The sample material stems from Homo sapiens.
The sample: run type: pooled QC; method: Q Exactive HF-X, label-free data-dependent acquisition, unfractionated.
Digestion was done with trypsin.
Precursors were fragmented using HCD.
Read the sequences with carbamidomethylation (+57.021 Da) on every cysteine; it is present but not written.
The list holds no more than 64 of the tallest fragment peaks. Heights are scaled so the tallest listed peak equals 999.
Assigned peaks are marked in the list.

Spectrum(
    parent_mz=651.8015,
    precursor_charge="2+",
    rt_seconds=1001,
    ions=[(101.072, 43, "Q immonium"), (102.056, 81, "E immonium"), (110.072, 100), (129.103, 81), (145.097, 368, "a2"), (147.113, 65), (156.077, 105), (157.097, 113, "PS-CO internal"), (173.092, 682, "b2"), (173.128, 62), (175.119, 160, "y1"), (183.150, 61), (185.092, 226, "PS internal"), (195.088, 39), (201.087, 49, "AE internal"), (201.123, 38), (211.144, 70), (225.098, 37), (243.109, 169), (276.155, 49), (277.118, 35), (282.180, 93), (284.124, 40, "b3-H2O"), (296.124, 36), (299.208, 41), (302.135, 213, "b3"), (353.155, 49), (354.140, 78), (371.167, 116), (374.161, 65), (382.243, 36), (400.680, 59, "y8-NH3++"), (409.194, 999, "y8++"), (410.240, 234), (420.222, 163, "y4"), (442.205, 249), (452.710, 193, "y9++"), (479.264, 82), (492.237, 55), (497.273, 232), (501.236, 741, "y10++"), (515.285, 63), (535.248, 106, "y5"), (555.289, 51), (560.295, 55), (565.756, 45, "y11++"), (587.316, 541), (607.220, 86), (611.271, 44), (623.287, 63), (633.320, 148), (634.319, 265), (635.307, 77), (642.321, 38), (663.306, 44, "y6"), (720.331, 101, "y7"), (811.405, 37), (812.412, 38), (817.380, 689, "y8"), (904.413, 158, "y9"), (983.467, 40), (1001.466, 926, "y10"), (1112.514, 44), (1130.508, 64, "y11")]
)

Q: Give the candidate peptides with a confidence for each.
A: TAEPSPGQDGTSR
Posterior probability: 99%

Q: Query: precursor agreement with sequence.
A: theoretical_mz=651.7997; error=+2.8 ppm.

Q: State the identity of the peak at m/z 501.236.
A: m/z 501.236 is y10++: the last 10 residues (PSPGQDGTSR), charge 2+.

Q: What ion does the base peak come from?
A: m/z 409.194 is labelled y8++, which refers to the last 8 residues (PGQDGTSR), charge 2+.